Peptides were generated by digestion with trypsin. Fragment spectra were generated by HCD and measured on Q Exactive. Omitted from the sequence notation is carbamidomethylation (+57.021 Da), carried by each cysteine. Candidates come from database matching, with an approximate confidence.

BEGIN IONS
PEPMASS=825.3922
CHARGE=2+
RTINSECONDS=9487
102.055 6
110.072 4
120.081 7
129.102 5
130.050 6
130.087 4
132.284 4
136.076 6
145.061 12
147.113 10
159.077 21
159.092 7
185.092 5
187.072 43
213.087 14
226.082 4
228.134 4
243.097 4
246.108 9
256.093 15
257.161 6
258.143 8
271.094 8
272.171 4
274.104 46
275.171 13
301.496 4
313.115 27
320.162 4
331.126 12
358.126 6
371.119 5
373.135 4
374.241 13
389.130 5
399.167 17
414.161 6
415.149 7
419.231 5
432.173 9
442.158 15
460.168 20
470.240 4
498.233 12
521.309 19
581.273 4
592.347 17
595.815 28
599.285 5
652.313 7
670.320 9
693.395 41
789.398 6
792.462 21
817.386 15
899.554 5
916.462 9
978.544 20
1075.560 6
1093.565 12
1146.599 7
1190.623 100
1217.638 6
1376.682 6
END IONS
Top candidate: DASGEPDWVTAFVQK
Conf.: 99%
Mods: none | Elemental formula: C74H108N18O25 | Calculated monoisotopic mass: 1648.7733 Da | Bonds covered: 13 of 14 | Protein match: ATP-dependent DNA helicase DDX11 (DDX11, A0A8V0YLC1) | Protein positions: 108-122 | Taxon: Gallus gallus | Measured neutral mass: 1648.770 Da | Order not shown by the fragments: D1-A2
Marked peaks: y(10) at 1190.62, b(3) at 274.10, b(2) at 187.07, y(6) at 693.40, y(10)++ at 595.82, b(4)-H2O at 313.12, a(2) at 159.08, y(7) at 792.46, y(8) at 978.54, b(5) at 460.17, y(4) at 521.31, y(5) at 592.35, PDW internal at 399.17, b(3)-H2O at 256.09, b(5)-H2O at 442.16, PD internal at 213.09, y(3) at 374.24, y(2) at 275.17, SG internal at 145.06, b(4) at 331.13, PDWV internal at 498.23, y(9) at 1093.57, y(1) at 147.11, a(5) at 432.17, PDWVTA internal at 670.32, a(3) at 246.11, y(2)-NH3 at 258.14, immonium F at 120.08, immonium W at 159.09, immonium E at 102.06, y(9)-H2O at 1075.56, y(2)-H2O at 257.16, y(12) at 1376.68, y(1)-H2O at 129.10, PD-CO internal at 185.09, PDWVT internal at 599.29, VTAF internal at 419.23, y(1)-NH3 at 130.09, TAF internal at 320.16, VQ internal at 228.13